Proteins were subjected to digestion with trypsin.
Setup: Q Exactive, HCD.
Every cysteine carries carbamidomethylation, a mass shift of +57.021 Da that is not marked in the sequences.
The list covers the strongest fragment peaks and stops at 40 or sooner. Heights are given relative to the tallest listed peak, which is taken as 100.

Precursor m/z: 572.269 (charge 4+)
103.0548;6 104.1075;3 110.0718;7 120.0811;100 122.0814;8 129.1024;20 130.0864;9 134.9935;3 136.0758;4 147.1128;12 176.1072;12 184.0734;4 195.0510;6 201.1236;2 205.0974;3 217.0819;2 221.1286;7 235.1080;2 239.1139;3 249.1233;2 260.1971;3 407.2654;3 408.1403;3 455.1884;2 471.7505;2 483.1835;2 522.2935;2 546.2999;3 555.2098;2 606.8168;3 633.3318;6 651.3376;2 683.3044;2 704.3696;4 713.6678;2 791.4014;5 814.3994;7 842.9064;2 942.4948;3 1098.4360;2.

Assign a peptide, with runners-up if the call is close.
FTDTHEDLDGNVKYEDFIK, 0.99

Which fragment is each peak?
immonium F at 120.0811 | y(1)-H2O at 129.1024 | y(1) at 147.1128 | y(1)-NH3 at 130.0864 | y(6) at 814.3994 | immonium H at 110.0718 | a(2) at 221.1286 | immonium Y at 136.0758 | y(7) at 942.4948 | y(3) at 407.2654 | y(2) at 260.1971 | YED internal at 408.1403 | TH internal at 239.1139 | y(10)++ at 606.8168 | TD internal at 217.0819 | b(2) at 249.1233 | TDTH internal at 455.1884 | y(5) at 651.3376 | DTHE internal at 483.1835 | y(18)+++ at 713.6678 | y(14)++ at 842.9064 | YEDF internal at 555.2098 | y(4) at 522.2935 | y(7)++ at 471.7505

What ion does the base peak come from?
The peak at m/z 120.0811 is the ion immonium F, which here means the immonium ion of phenylalanine.

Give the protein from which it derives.
EF-hand domain-containing protein (BOX15_Mlig029894g3, A0A267GMP6), residues 178 to 196; number of other genes with the same peptide: 3.

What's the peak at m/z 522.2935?
The ion at m/z 522.2935 is y(4), corresponding to the last 4 residues (DFIK), charge 1+.